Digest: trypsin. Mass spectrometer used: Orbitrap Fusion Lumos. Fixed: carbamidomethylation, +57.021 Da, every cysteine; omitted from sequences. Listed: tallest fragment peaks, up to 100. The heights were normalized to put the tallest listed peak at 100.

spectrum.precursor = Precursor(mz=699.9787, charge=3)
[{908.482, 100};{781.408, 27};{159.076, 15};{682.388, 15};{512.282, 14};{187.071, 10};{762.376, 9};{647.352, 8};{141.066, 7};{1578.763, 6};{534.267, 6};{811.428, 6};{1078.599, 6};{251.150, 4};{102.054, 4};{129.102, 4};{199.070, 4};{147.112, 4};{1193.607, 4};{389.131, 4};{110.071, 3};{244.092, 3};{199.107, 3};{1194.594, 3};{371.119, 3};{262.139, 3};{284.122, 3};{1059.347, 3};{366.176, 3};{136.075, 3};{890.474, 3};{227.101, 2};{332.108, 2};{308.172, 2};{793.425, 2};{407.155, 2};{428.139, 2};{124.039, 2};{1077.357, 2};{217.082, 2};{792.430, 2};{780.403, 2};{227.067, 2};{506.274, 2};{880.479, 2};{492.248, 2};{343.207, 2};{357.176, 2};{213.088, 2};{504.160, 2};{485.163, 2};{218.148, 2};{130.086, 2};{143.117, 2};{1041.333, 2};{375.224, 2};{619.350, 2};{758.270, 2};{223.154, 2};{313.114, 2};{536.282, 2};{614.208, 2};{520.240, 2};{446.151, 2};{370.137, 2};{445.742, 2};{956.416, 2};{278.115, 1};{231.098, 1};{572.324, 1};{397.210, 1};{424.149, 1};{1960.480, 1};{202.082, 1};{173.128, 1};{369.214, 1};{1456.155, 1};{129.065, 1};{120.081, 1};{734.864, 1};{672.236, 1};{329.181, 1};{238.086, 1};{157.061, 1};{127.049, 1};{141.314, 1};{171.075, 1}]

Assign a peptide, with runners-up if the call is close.
GEGGSEDGSEDGLPEGIHLDK [0.99]

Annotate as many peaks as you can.
| m/z | ion |
|---|---|
| 147.112 | y1 |
| 262.139 | y2 |
| 375.224 | y3 |
| 512.282 | y4 |
| 682.388 | y6 |
| 811.428 | y7 |
| 908.482 | y8 |
| 1193.607 | y11 |
| 187.071 | b2 |
| 244.092 | b3 |
| 1077.357 | b12 |
| 129.102 | y1-H2O |
| 130.086 | y1-NH3 |
| 793.425 | y7-H2O |
| 397.210 | y7-H2O++ |
| 890.474 | y8-H2O |
| 445.742 | y8-H2O++ |
| 370.137 | b5-H2O |
| 614.208 | b7-H2O |
| 1059.347 | b12-H2O |
| 159.076 | a2 |
| 199.070 | internal SE-H2O |
| 199.107 | internal PE-CO |
| 202.082 | internal GGS |
| 217.082 | internal SE |
| 223.154 | internal IH-CO |
| 227.101 | internal PE |
| 251.150 | internal IH |
| 284.122 | internal PEG |
| 308.172 | internal GIH |
| 332.108 | internal SED |
| 366.176 | internal HLD |
| 389.131 | internal GSED |
| 534.267 | internal PEGIH |
| 647.352 | internal PEGIHL |
| 102.054 | E immonium |
| 110.071 | H immonium |

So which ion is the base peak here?
The peak at m/z 908.482 is y8: the last 8 residues (PEGIHLDK), charge 1+.

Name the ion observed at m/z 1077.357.
The signal at m/z 1077.357 is annotated b12: the first 12 residues (GEGGSEDGSEDG), charge 1+.

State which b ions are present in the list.
b2, b3 and b12.

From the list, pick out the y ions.
y1, y2, y3, y4, y6, y7, y8 and y11.